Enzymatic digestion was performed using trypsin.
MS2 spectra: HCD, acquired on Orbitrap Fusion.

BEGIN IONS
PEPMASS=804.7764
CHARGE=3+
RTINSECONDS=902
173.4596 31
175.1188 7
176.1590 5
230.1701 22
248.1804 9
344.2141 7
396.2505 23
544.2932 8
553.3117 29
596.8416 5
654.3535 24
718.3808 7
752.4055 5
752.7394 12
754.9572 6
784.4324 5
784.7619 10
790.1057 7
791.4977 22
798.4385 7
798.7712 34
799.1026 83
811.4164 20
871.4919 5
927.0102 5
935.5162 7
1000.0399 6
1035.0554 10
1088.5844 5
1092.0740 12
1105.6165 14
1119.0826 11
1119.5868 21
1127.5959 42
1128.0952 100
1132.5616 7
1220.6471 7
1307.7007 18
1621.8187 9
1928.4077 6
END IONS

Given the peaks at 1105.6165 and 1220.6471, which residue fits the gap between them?
The gap comes to 115.0306. The residue that fits is aspartate (D), residue mass 115.0269.

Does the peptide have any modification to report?
Yes. The peptide carries the following: a TMT 6/10/11-plex tag on the N-terminus, a TMT 6/10/11-plex tag on K6 and a TMT 6/10/11-plex tag on K11.

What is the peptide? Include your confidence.
[TMT6plex]-NAEQYK[TMT6plex]DQADK[TMT6plex]ASTR
How sure: 99%

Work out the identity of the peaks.
799.1026 [prec-NH3+++], 798.7712 [prec-H2O+++], 553.3117 [y8++], 654.3535 [b7++], 396.2505 [y5++], 230.1701 [cleaved tag], 791.4977 [y5], 811.4164 [b10++], 1307.7007 [b7], 1105.6165 [y8], 1035.0554 [y14++], 1621.8187 [b10], 544.2932 [b3], 344.2141 [b1], 175.1188 [y1], 718.3808 [b8++], 1220.6471 [y9], 596.8416 [b6++], 1088.5844 [y8-NH3]

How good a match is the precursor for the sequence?
The theoretical m/z is 804.7744, which gives an error of +2.5 ppm.